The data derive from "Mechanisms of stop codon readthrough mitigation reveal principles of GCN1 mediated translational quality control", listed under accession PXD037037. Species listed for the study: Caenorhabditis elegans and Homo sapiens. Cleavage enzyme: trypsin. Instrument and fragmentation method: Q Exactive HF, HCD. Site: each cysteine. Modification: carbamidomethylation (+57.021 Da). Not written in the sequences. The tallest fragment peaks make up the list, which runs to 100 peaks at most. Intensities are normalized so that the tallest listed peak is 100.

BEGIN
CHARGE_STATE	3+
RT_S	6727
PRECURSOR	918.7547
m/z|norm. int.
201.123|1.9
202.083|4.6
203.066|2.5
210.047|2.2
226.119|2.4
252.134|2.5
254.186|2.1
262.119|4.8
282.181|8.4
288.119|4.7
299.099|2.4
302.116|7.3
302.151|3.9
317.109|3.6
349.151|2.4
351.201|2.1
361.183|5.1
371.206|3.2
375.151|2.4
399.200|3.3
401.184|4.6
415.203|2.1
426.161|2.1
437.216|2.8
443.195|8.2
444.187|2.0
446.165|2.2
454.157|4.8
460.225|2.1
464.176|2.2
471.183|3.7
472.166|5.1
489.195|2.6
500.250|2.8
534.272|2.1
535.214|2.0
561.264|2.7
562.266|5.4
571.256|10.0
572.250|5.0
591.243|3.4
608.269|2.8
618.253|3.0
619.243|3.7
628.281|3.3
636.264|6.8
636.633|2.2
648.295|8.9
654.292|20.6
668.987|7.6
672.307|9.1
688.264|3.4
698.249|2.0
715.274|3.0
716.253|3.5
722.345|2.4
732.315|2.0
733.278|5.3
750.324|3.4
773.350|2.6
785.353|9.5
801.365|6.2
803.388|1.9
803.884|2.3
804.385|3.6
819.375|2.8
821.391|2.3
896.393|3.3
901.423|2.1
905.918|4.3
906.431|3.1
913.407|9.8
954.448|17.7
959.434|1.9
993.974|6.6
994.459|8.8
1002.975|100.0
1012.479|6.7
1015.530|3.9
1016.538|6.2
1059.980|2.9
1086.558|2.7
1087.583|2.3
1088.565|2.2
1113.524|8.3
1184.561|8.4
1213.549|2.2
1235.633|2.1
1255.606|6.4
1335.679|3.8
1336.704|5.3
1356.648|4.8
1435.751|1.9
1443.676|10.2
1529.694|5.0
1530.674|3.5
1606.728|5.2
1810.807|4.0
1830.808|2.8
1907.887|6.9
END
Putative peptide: TADSNFNPPGFYSTAATVQHSAEADR [0.99]
Mods: none | Monoisotopic mass: 2753.2318 Da | Explained intensity: 61% | Cleavages seen: 19 of 25 | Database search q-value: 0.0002 | Protein: ER membrane protein complex subunit 4 (perm-3, Q9N4N3) | Location: 19-44 | Protein's organism: Caenorhabditis elegans | Precursor neutral mass: 2753.242 Da
Annotated peaks: 361.183 is y3+ +ADR | 561.264 is y5+ +AE | 648.295 is y6+ +S | 785.353 is y7+ +H | 913.407 is y8+ +Q | 1012.479 is y9+ +V | 1113.524 is y10+ +T | 1184.561 is y11+ +A | 1255.606 is y12+ +A | 1356.648 is y13+ +T | 1443.676 is y14+ +S | 722.345 is y14++ | 1606.728 is y15+ +Y | 803.884 is y15++ | 1810.807 is y17+ +GF | 905.918 is y17++ | 1907.887 is y18+ +P | 954.448 is y18++ | 1002.975 is y19++ +P | 1059.980 is y20++ +N | 288.119 is b3+ +TAD | 375.151 is b4+ +S | 489.195 is b5+ +N | 636.264 is b6+ +F | 896.393 is y8-NH3+ | 994.459 is y9-H2O+ | 993.974 is y19-H2O++ | 471.183 is b5-H2O+ | 472.166 is b5-NH3+ | 618.253 is b6-H2O+ | 619.243 is b6-NH3+ | 733.278 is b7-NH3+ | 608.269 is a6+ | 201.123 is internal TV | 202.083 is internal SN | 203.066 is internal DS | 252.134 is internal PPG | 262.119 is internal NF | 299.099 is internal DSN-H2O | 302.151 is internal PGF | 317.109 is internal DSN | 349.151 is internal SNF | 399.200 is internal PPGF | 464.176 is internal DSNF | 562.266 is internal PPGFY | 804.385 is y15++ isotope